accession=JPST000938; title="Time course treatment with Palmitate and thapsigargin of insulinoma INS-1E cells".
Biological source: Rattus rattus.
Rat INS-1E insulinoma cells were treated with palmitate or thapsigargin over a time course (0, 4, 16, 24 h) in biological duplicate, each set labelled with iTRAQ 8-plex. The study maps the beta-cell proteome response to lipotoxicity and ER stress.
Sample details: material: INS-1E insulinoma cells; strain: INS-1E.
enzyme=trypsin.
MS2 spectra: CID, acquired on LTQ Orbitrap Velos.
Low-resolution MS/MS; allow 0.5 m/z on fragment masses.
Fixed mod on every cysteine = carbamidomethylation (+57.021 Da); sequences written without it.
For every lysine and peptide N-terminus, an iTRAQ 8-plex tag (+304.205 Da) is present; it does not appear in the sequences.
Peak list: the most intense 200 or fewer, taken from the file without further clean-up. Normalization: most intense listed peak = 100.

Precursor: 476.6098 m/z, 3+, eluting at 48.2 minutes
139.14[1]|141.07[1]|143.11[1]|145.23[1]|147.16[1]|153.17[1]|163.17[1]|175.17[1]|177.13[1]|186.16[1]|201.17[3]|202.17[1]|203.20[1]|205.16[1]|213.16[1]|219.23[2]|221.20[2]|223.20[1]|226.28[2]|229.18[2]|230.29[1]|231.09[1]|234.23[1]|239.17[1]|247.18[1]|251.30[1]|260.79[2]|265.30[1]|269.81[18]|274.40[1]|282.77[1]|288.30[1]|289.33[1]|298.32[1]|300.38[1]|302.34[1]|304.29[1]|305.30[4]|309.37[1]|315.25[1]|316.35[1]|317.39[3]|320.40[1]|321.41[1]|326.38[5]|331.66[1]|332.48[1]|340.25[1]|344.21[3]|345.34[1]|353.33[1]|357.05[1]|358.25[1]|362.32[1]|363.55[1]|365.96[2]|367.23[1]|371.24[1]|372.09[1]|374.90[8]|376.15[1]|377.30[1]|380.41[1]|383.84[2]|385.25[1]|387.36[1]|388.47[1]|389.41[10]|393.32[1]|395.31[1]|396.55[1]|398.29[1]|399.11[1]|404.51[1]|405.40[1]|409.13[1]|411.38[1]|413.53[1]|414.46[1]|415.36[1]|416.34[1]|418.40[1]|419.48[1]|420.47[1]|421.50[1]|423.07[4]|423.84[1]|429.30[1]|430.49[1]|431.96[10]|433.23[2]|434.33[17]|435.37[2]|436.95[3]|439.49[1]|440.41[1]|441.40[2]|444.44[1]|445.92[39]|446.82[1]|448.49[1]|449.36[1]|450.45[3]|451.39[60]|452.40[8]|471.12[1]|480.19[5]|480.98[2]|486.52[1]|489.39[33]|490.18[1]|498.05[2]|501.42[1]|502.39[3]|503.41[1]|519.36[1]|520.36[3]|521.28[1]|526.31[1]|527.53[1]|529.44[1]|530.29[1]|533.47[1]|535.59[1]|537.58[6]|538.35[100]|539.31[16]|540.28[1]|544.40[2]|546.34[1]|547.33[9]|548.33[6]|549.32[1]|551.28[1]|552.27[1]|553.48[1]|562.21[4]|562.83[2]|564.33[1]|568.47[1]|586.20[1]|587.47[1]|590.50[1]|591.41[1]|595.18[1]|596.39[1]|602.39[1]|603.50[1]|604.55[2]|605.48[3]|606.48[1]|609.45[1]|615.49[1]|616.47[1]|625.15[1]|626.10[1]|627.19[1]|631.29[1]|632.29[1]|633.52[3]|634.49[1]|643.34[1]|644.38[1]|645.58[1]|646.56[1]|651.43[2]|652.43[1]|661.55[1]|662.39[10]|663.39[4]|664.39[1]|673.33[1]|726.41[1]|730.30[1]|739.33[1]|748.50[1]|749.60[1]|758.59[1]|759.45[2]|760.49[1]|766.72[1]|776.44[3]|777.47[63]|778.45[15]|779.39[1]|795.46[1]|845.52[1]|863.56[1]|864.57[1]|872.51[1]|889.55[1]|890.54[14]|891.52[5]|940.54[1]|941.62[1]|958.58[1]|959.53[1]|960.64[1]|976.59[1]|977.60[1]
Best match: ELDDLSK (0.99)
Calculated mass: 1426.8129 Da
Precursor error: -3.7 ppm
Intensity explained: 71%
Protein match: Ubiquitin/ISG15-conjugating enzyme E2 L6 (Ube2l6, Q4V8J2)
Precursor neutral mass: 1426.808 Da
Residues the ladder does not order: none
Fragment assignments: 538.35 = y2; 777.47 = b4; 451.39 = y1; 445.92 = b5++; 489.39 = b6++; 269.81 = y2++; 434.33 = b1; 539.31 = y2 iso1; 778.45 = b4 iso1; 890.54 = b5; 662.39 = b3; 389.41 = b4++; 547.33 = b2; 452.40 = y1 iso1; 891.52 = b5 iso1; 326.38 = y3++; 663.39 = b3 iso1; 520.36 = y2-H2O; 633.52 = y3-H2O; 435.37 = b1 iso1; 759.45 = b4-H2O; 651.43 = y3; 383.84 = y4++; 634.49 = y3-H2O iso1; 521.28 = y2-H2O iso1; 760.49 = b4-H2O iso1; 652.43 = y3 iso1